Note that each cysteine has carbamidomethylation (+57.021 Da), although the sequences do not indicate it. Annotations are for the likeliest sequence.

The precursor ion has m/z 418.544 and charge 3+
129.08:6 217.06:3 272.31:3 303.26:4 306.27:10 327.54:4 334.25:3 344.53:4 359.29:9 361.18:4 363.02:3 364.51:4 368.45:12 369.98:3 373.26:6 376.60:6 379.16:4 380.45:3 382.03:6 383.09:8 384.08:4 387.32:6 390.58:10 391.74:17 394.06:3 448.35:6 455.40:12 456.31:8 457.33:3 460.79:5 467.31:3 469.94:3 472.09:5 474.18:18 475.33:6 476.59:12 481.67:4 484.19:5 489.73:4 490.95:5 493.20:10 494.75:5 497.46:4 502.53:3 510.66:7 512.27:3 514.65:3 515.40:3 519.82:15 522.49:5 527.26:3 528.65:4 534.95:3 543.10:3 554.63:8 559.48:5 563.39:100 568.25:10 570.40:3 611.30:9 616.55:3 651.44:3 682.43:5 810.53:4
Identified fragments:
m/z 306.27: y_5(2+)
m/z 359.29: y_3
m/z 390.58: b_7(2+)
m/z 455.40: y_8(2+)
m/z 474.18: y_4
m/z 475.33: y_4 M+1
m/z 519.82: y_9(2+)
m/z 563.39: y_10(2+)
m/z 611.30: y_5
m/z 682.43: y_6
m/z 810.53: y_7
Putative peptide: KSEVQAHS[Formyl]PSR
Confidence: toss-up
Could also be: KSEVQAHSPS[Formyl]R, toss-up
Precursor neutral mass: 1252.610 Da

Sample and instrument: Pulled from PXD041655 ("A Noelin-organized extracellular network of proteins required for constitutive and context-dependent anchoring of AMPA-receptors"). Species in the dataset: Mus musculus and Rattus norvegicus. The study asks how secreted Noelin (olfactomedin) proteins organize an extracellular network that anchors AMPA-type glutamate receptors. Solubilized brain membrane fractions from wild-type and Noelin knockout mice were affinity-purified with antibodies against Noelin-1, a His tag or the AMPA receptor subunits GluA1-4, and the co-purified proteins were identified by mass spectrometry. Proteins were subjected to digestion with trypsin. Peptide fragmentation: CID. Fragment tolerance: 0.5 m/z.